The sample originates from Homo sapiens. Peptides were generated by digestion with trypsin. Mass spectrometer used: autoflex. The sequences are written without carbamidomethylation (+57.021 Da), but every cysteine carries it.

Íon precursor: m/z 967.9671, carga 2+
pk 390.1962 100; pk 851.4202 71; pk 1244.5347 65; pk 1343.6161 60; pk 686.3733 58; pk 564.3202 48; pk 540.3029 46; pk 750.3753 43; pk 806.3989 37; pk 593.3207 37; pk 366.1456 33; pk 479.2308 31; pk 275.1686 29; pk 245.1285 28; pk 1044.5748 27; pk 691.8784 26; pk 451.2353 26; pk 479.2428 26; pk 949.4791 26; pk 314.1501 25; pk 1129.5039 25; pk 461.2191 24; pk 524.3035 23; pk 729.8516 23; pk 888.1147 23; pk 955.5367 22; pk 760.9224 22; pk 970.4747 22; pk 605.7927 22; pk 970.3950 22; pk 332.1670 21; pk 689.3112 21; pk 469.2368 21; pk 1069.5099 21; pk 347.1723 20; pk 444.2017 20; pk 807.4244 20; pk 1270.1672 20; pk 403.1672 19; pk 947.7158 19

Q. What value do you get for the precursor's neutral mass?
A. 1933.920 Da = 2 × (m/z − 1.00728).

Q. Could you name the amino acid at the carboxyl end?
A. Lysine, K.

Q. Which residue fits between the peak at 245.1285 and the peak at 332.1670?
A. Observed difference: 87.0385. Matching residue: serine (S). Residue mass: 87.0320.

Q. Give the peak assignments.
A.
245.1285,b2
275.1686,y2
314.1501,b3-H2O
332.1670,b3
366.1456,int MSF
390.1962,y3
451.2353,a4
461.2191,b4-H2O
479.2308,b4
750.3753,y6
806.3989,b7
851.4202,y7
1129.5039,y9
1244.5347,y10
1343.6161,y11

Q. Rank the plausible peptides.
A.
  LMSFLVDDYTFNVDQK (prob. 98%)

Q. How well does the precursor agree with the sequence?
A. The computed m/z is 967.9639; the error is therefore +3.3 ppm.

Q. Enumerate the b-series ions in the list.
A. b2, b3, b4 and b7.

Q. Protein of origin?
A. Negative elongation factor B (NELFB, Q8WX92), residues 377 to 392.